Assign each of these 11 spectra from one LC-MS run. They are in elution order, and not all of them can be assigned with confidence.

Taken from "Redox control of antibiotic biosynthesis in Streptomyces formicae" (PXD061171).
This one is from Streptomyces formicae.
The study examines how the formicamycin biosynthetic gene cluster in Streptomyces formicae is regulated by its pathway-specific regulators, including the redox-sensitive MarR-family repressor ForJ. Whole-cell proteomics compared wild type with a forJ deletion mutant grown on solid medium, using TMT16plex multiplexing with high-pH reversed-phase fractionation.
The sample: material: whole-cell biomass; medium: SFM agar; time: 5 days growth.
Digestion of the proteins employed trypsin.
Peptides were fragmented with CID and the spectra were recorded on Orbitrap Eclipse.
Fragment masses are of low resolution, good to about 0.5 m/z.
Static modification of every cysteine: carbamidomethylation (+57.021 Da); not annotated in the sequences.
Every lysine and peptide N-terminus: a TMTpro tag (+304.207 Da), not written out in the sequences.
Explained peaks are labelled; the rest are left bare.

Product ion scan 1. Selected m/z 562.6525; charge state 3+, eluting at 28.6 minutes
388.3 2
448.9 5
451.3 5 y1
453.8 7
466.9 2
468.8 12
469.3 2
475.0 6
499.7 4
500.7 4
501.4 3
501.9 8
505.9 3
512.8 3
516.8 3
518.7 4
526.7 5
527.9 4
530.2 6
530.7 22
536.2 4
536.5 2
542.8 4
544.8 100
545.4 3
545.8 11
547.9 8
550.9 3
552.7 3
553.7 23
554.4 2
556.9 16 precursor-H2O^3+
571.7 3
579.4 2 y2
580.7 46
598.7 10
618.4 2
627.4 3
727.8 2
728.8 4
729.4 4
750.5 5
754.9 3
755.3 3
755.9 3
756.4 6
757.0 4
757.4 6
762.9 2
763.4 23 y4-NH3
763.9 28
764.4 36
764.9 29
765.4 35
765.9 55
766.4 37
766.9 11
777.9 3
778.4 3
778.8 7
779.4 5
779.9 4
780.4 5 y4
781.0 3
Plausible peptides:
1) RSQTESNQK: possible, 45%
2) something unlisted: possible, 55%

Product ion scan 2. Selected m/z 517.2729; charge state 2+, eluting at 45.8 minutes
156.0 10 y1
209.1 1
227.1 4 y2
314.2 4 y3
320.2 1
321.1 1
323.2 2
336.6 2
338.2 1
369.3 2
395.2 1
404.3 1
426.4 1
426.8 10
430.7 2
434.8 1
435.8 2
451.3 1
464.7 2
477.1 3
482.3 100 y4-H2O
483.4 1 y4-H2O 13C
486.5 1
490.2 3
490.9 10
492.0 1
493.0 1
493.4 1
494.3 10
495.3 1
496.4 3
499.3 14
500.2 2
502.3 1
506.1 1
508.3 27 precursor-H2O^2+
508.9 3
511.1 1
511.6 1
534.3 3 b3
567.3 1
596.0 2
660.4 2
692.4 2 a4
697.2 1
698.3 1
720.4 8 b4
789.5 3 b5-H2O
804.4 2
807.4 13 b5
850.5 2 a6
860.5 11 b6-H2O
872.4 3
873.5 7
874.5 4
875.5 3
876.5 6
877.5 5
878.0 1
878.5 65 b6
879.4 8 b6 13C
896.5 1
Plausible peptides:
1) TAGWSAH: probable, 95%

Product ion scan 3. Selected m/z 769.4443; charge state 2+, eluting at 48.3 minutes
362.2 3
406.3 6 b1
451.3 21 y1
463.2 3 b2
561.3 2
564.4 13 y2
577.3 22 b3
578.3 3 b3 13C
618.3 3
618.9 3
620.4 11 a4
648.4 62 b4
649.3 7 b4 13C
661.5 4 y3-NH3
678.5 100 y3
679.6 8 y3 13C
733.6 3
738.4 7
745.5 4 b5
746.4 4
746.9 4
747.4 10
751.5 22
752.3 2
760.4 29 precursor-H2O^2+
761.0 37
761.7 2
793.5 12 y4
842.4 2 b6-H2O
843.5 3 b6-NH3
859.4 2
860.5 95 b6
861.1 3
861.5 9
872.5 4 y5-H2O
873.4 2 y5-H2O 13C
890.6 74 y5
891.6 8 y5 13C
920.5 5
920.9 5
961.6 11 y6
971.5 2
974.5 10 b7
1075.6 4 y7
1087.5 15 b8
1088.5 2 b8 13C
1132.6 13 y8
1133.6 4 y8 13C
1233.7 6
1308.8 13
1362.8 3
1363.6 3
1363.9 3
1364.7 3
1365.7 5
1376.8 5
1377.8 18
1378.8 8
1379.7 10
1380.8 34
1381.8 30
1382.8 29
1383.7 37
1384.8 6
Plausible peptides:
1) TGNAPN[+0.9840]NLK: probable, 95%

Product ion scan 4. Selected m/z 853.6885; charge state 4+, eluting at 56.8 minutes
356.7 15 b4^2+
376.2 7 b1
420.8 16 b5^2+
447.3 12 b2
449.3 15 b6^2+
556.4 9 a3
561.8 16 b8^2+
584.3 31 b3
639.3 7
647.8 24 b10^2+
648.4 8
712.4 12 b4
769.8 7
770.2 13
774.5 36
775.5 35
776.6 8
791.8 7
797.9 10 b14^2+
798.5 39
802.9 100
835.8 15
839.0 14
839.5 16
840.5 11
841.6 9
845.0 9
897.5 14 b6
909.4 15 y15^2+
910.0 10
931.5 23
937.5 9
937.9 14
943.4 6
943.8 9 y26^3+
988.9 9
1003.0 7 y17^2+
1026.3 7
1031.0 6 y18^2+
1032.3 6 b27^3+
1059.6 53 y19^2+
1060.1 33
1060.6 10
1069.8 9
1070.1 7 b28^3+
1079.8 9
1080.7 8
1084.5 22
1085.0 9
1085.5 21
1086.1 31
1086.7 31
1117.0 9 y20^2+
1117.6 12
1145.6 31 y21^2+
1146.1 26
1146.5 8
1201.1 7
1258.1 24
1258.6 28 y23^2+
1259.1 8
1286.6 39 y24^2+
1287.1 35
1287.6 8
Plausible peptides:
1) AAHQQGPQGDGGGEGGERPKPAASGSTLW: confident, 99%

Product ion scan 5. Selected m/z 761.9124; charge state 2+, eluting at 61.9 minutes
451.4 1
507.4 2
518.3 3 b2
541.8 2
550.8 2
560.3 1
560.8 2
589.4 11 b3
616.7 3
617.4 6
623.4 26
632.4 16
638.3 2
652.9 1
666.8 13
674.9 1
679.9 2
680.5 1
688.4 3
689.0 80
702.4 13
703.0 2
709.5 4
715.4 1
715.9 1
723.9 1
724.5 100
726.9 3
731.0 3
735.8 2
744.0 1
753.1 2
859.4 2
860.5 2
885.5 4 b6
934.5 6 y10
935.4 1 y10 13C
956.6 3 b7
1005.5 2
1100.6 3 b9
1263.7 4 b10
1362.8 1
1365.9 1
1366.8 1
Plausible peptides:
1) NVAPAQAGSYIAG: probable, 90%

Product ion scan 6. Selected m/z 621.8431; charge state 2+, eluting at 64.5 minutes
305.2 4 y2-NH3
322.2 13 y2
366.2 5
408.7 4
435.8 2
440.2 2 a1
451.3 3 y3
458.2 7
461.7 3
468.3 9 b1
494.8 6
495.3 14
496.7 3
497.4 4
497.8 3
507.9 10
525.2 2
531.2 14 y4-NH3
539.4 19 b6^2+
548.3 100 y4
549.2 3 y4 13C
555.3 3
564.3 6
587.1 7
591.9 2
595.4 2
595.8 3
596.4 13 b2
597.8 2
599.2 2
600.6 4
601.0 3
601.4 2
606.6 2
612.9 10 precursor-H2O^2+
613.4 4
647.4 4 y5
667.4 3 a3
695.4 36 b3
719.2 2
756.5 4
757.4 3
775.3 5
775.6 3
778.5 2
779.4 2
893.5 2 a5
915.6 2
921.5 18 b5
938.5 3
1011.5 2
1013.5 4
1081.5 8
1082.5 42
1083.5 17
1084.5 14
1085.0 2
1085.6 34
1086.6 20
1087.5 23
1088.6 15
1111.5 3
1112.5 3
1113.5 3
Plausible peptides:
1) YQVPERF: confident, 99%

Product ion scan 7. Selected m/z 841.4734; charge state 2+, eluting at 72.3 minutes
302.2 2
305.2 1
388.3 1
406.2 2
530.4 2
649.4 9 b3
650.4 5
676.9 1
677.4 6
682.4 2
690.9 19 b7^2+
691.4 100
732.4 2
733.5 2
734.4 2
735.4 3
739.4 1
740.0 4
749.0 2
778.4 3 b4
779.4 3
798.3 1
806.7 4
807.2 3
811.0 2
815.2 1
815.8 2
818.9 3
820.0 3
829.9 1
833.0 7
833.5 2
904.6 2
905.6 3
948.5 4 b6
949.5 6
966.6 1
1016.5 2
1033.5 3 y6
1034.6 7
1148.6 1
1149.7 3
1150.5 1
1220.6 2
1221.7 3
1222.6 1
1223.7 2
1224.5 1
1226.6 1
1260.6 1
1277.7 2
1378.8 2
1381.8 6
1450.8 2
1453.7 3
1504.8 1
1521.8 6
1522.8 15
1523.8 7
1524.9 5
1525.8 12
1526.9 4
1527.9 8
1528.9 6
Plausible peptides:
1) TQDEGLKPW: probable, 90%

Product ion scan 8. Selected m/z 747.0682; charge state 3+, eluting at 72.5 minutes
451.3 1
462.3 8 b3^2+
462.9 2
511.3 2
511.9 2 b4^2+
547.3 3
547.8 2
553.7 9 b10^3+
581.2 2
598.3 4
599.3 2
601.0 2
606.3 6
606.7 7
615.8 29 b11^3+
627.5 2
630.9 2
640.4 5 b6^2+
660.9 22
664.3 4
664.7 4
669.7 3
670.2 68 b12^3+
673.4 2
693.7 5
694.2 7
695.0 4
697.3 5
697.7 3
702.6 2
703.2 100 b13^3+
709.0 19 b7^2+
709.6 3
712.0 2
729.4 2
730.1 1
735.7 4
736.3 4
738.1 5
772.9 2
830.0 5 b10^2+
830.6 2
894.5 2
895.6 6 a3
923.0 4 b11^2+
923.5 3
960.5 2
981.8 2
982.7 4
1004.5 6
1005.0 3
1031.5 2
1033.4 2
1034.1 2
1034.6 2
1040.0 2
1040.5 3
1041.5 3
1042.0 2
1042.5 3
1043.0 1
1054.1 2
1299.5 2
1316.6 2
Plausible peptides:
1) AKDVAWHAGNWYVN: probable, 90%

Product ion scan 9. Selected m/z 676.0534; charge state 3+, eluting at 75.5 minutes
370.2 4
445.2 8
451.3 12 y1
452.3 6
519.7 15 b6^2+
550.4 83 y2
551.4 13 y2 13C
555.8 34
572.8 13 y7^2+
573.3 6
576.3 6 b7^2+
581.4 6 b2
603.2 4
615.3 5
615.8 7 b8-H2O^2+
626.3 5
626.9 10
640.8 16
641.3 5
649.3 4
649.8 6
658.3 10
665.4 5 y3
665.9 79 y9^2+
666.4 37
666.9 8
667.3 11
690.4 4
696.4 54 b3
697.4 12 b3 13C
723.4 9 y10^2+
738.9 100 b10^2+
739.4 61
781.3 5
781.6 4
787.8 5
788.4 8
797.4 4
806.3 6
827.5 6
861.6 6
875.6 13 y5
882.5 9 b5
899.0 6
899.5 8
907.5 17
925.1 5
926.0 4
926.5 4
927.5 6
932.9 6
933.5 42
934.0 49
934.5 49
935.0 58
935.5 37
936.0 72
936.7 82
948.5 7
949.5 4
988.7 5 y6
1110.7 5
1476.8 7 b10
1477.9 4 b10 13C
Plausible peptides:
1) FEN[+0.9840]GERLPLDVK: confident, 99%

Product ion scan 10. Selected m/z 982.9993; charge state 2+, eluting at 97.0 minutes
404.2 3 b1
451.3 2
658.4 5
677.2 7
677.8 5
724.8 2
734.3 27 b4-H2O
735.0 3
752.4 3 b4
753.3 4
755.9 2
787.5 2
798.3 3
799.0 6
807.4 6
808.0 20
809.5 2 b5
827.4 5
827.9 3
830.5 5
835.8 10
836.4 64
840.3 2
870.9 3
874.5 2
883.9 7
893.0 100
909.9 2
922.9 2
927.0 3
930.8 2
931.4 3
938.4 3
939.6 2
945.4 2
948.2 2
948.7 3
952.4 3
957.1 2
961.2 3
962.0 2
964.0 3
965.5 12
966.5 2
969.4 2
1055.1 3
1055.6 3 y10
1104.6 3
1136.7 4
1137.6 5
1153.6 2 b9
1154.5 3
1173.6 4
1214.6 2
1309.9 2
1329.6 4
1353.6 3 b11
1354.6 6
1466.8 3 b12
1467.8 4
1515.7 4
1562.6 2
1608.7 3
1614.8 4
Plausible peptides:
1) VNYAGTGGEAELFGLY: probable, 85%
2) something unlisted: unlikely, 15%

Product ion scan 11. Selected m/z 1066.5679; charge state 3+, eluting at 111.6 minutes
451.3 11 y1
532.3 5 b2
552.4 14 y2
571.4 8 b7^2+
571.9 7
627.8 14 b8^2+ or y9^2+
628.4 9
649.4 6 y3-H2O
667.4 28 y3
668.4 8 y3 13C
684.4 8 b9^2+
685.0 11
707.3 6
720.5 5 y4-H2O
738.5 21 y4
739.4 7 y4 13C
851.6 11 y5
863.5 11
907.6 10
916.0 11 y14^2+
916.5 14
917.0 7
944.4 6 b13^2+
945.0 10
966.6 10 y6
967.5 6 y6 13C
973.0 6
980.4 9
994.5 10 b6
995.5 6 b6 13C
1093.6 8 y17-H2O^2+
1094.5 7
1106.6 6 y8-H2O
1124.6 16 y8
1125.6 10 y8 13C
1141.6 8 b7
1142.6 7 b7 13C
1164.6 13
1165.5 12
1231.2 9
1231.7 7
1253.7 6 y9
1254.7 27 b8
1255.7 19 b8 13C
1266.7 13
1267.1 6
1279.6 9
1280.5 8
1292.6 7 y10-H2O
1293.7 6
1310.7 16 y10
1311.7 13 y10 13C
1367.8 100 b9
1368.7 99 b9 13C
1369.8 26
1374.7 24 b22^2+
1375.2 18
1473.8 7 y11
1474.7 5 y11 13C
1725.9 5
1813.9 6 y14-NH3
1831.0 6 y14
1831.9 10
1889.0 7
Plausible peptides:
1) LNPDSYFLLPFLYGEGTDLADTK: confident, 99%